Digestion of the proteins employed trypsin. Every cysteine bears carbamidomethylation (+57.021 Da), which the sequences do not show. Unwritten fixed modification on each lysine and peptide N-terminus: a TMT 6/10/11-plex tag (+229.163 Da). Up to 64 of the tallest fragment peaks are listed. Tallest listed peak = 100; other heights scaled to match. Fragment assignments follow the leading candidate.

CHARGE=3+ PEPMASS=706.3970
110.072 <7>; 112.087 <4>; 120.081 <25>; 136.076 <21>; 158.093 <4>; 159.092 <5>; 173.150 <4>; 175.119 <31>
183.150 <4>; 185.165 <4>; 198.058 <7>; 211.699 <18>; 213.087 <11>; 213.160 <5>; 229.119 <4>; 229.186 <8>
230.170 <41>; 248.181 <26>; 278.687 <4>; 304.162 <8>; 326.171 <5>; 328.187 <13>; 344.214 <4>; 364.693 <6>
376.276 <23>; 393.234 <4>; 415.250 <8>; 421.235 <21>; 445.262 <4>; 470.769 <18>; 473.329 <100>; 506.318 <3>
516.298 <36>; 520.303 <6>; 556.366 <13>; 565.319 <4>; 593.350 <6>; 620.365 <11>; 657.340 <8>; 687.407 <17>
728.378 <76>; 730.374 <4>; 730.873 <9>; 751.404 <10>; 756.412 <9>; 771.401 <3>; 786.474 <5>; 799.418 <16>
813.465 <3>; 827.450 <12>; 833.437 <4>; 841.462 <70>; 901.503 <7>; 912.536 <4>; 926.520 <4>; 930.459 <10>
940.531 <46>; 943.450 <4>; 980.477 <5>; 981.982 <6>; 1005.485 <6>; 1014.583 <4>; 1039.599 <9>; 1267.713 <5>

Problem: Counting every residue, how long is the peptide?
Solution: The peptide has 15 residues.

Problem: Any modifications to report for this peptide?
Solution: Yes, it is modified: oxidation on M13.

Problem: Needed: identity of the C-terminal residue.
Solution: Lysine, symbol K.

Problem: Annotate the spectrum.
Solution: y1 = 376.276 | y2 = 473.329 | y3 = 620.365 | y4 = 751.404 | b1 = 344.214 | b2 = 415.250 | b3 = 516.298 | b5 = 728.378 | b6 = 841.462 | b7 = 940.531 | b8 = 1039.599 | b10 = 1267.713 | y3-CH4SO = 556.366 | y4-CH4SO = 687.407 | y5-CH4SO = 786.474 | y6-CH4SO = 901.503 | y7-CH4SO = 1014.583 | a6 = 813.465 | a7 = 912.536 | int LV-CO = 185.165 | int PD = 213.087 | int LV = 213.160 | int DL = 229.119 | int PDL = 326.171 | int DLV = 328.187 | cleaved tag = 230.170

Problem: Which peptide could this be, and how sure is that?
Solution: NATPDLVVLDVMM[Oxidation]PK [probable]
Further peaks fit a co-eluting peptide: YATYAMLAGDTSILDER, 3+, precursor 707.03. Ions: y1 = 175.119 | y2 = 304.162 | b3 = 565.319 | b5 = 799.418 | y7 = 833.437 | b6 = 930.459 | y9 = 1005.485